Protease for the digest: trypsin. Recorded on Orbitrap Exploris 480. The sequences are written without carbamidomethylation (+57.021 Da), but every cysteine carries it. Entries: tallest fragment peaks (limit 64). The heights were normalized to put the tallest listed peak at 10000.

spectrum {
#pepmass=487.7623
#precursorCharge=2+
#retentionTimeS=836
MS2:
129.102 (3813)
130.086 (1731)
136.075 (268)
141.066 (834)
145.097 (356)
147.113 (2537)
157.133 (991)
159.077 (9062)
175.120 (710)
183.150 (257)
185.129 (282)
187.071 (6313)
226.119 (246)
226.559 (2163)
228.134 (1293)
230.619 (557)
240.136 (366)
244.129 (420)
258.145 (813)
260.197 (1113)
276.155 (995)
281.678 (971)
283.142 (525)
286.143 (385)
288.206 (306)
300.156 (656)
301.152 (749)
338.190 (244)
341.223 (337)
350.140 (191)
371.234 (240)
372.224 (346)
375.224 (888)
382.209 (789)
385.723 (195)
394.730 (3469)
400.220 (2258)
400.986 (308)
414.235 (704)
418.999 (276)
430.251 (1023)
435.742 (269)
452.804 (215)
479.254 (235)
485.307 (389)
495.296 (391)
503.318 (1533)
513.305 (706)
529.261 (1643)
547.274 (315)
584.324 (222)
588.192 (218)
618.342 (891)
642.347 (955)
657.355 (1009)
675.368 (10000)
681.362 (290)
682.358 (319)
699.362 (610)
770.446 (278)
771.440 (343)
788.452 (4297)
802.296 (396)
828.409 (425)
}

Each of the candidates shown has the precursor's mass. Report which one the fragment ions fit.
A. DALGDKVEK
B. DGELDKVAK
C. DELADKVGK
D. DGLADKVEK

A

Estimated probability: 99%
Fragment annotation:
m/z 147.113: y1
m/z 276.155: y2
m/z 375.224: y3
m/z 503.318: y4
m/z 618.342: y5
m/z 675.368: y6
m/z 338.190: y6(2+)
m/z 788.452: y7
m/z 394.730: y7(2+)
m/z 430.251: y8(2+)
m/z 187.071: b2
m/z 300.156: b3
m/z 699.362: b7
m/z 828.409: b8
m/z 129.102: y1-18
m/z 130.086: y1-17
m/z 258.145: y2-18
m/z 485.307: y4-18
m/z 657.355: y6-18
m/z 770.446: y7-18
m/z 385.723: y7-18(2+)
m/z 681.362: b7-18
m/z 159.077: a2
m/z 479.254: prec-17(2+)
m/z 157.133: internal AL-28
m/z 185.129: internal AL
m/z 244.129: internal DK
m/z 301.152: internal GDK
m/z 400.220: internal GDKV
m/z 414.235: internal LGDK